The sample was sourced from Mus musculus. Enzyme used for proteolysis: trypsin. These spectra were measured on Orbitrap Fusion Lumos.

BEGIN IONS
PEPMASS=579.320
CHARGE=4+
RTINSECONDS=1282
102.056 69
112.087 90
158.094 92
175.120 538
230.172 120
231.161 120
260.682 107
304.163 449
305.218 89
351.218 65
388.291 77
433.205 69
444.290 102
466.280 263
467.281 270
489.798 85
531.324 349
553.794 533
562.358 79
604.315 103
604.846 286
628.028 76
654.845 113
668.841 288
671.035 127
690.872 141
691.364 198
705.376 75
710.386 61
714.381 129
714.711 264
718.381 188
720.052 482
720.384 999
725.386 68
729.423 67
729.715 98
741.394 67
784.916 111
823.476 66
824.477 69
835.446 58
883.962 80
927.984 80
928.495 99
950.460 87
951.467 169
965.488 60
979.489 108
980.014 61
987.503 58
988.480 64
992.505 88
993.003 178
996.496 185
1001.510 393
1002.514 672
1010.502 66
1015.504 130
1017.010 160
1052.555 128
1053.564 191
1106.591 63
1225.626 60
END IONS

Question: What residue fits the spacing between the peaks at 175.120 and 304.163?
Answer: The distance between the peaks is 129.043, which fits the residue mass of glutamate (E), 129.043.

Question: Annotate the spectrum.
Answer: imm. E (102.056) | imm. R-NH3 (112.087) | y1-NH3 (158.094) | y1 (175.120) | b1++ (231.161) | y2 (304.163) | whole tag (305.218) | y3 (433.205) | y5++ (489.798) | b2-NH3 (531.324) | b8++ (553.794) | b9++ (604.315) | y7++ (604.846) | b12+++ (628.028) | b10++ (668.841) | b13+++ (671.035) | y9++ (690.872) | b11++ (725.386) | b4-NH3 (729.423) | y10++ (741.394) | y11++ (784.916) | y12++ (835.446) | y13++ (883.962) | b8 (1106.591)

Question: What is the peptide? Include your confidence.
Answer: [TMTpro]-RSPTSTGDTELK[TMTpro]EER
ID confidence: 99%

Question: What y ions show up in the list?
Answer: y1, y2, y3, y5, y7, y9, y10, y11, y12 and y13.

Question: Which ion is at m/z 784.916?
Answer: The ion y11++ accounts for m/z 784.916: the last 11 residues (STGDTELKEER), charge 2+.